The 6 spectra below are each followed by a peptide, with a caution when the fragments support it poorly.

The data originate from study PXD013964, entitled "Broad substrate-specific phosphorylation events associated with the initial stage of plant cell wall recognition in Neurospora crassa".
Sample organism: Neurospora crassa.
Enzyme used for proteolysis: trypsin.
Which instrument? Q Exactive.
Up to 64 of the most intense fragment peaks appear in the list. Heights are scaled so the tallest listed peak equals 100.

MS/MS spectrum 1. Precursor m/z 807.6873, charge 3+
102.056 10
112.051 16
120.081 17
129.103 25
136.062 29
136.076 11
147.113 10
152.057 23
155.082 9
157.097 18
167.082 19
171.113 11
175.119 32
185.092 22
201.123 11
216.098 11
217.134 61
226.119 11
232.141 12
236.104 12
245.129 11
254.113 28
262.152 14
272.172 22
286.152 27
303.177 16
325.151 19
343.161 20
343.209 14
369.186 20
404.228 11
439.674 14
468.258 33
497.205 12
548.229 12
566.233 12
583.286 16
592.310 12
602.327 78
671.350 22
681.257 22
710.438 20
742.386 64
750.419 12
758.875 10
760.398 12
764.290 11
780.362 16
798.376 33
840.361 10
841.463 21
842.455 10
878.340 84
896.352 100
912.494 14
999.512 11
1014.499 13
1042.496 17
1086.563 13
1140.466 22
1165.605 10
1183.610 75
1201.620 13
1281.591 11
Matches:
- RET(ph)VDTNPFPSSAVAS(ph)PTTAGR, probability 0.99
Mods: phosphorylation on T3 and phosphorylation on S16
Formula: C95H155N29O41P2
Share of listed intensity explained: 74%
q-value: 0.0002
Precursor neutral mass: 2420.040 Da
Labelled peaks: 102.056 [imm. E], 120.081 [imm. F], 157.097 [int PS-CO], 167.082 [int PS-H2O], 171.113 [int AV], 175.119 [y1], 185.092 [int PS], 216.098 [int TN], 217.134 [int PF-CO], 232.141 [y2], 245.129 [int PF], 286.152 [b2], 303.177 [y3], 343.161 [int PSSA], 369.186 [b3-H3PO4], 404.228 [y4], 439.674 [b7-H2O++], 468.258 [b4-H3PO4], 497.205 [b8++], 548.229 [b4-H2O], 566.233 [b4], 583.286 [b5-H3PO4], 592.310 [y13-H3PO4++], 602.327 [y6], 671.350 [y7-H3PO4], 681.257 [b5], 742.386 [y8-H3PO4], 764.290 [b6-H2O], 798.376 [b7-H3PO4], 840.361 [y8], 841.463 [y9-H3PO4], 878.340 [b7-H2O], 896.352 [b7], 912.494 [y10-H3PO4], 999.512 [y11-H3PO4], 1042.496 [b9-H3PO4], 1086.563 [y12-H3PO4], 1140.466 [b9], 1183.610 [y13-H3PO4], 1281.591 [y13]

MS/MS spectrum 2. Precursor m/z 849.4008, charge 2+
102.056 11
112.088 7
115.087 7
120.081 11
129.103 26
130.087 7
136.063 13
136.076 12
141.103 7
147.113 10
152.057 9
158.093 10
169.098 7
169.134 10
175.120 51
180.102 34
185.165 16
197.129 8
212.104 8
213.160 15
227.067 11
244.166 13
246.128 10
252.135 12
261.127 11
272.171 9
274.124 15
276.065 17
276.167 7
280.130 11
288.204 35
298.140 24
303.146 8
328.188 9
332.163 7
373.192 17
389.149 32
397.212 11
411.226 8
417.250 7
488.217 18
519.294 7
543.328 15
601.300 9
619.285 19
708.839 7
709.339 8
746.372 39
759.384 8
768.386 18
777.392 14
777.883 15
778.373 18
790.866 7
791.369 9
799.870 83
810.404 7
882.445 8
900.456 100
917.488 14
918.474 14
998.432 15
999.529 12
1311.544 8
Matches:
- VLDC(cam)LVPSQS(ph)AATTR, probability 0.55
- VLDC(cam)LVPS(ph)QSAATTR, probability 0.40
Too few site-determining ions to place the modification firmly.
Precursor neutral mass: 1696.787 Da
Labelled peaks (top candidate): 112.088 [imm. R-NH3], 158.093 [y1-NH3], 175.120 [y1], 185.165 [a2], 213.160 [b2], 276.167 [y2], 328.188 [b3], 373.192 [int C(cam)LV], 389.149 [int LDC(cam)], 488.217 [b4], 519.294 [y5], 601.300 [b5], 790.866 [y14-H2O++], 791.369 [y14-H2O++ isotope], 799.870 [y14++], 900.456 [y9-H3PO4], 998.432 [y9], 999.529 [y10-H3PO4]

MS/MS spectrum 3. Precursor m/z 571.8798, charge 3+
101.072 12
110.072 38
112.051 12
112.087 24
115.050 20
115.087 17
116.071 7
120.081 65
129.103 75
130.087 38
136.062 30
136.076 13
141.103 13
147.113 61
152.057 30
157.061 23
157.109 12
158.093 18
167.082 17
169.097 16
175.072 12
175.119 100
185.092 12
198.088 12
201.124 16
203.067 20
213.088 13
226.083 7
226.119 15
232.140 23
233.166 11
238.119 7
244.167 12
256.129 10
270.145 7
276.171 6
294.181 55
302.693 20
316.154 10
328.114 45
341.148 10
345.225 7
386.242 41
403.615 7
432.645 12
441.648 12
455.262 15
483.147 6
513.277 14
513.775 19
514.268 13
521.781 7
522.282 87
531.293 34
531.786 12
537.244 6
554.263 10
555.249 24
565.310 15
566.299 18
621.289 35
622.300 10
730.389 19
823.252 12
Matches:
- SS(ph)QDDDHDIPDDFK, probability 0.50
- S(ph)SQDDDHDIPDDFK, probability 0.40
Too few site-determining ions to place the modification firmly.
Precursor neutral mass: 1712.618 Da
Labelled peaks (top candidate): 101.072 [imm. Q], 110.072 [imm. H], 120.081 [imm. F], 129.103 [y1-H2O], 130.087 [y1-NH3], 147.113 [y1], 157.061 [b2-H3PO4], 276.171 [y2-H2O], 294.181 [y2], 328.114 [int PDD], 441.648 [b8-H3PO4++], 483.147 [int DDDH], 621.289 [y5]

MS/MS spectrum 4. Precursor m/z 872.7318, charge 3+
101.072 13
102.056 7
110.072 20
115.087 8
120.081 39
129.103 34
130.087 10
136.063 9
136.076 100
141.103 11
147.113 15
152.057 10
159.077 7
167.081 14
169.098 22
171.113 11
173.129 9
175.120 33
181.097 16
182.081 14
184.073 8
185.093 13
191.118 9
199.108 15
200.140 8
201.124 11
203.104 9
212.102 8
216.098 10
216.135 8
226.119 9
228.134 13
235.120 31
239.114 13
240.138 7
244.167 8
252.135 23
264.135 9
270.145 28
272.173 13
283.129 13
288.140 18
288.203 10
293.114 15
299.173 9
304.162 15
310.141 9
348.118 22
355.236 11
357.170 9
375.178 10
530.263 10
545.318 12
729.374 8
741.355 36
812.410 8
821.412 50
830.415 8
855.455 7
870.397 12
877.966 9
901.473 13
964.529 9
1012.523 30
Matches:
- DSYEPTAIPSPPRPWT(ph)PNPEER, probability 0.85
- DSYEPTAIPS(ph)PPRPWTPNPEER, probability 0.05
Too few site-determining ions to place the modification firmly.
Mods: phosphorylation on T16
Formula: C113H167N30O40P
Share of listed intensity explained: 38%
Precursor neutral mass: 2615.174 Da
Labelled peaks (top candidate): 102.056 [imm. E], 136.076 [imm. Y], 175.120 [y1], 252.135 [int PTA-H2O], 270.145 [int PTA], 304.162 [y2], 348.118 [b3-H2O], 530.263 [y4], 729.374 [y12-H3PO4++], 741.355 [y6], 821.412 [y14-H3PO4++], 870.397 [y14++], 877.966 [y15-H3PO4++], 1012.523 [y18-H3PO4++]

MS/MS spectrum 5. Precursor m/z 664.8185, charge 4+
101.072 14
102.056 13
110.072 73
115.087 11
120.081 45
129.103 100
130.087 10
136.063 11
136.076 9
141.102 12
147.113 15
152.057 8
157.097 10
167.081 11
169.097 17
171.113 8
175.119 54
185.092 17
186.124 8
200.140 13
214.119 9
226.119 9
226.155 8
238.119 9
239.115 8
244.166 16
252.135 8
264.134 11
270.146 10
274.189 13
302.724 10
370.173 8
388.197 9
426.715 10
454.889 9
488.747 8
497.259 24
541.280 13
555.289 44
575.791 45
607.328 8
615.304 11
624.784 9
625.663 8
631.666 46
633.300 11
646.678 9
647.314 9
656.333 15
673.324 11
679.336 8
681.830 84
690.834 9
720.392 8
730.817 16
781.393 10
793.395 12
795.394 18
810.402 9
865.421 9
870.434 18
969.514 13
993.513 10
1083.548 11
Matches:
- KSGASPSPSAVNIPDS(ph)PRPGSSHSTR, probability 0.80
- another sequence or form, probability 0.20
Precursor neutral mass: 2655.245 Da
Labelled peaks: 110.072 [imm. H], 175.119 [y1], 426.715 [b10-H2O++], 541.280 [y10++], 575.791 [y11-H3PO4++], 615.304 [b7], 624.784 [y11++], 633.300 [y12-H3PO4++], 681.830 [y13-H3PO4++], 730.817 [y13++], 781.393 [b9-H2O], 795.394 [y15-H3PO4++], 870.434 [b10], 969.514 [b11], 1083.548 [b12]

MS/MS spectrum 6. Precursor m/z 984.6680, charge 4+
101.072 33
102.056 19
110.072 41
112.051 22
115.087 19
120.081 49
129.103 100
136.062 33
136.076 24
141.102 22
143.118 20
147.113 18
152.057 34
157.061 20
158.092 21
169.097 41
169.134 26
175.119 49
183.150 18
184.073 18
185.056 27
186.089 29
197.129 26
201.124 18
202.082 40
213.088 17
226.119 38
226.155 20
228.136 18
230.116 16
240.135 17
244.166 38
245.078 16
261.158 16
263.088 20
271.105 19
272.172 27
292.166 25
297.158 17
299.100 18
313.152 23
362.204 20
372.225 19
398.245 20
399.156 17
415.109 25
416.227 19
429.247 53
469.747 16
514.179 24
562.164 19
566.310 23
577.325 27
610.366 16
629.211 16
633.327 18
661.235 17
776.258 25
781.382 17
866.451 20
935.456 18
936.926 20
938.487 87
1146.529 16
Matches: unknown
Precursor neutral mass: 3934.643 Da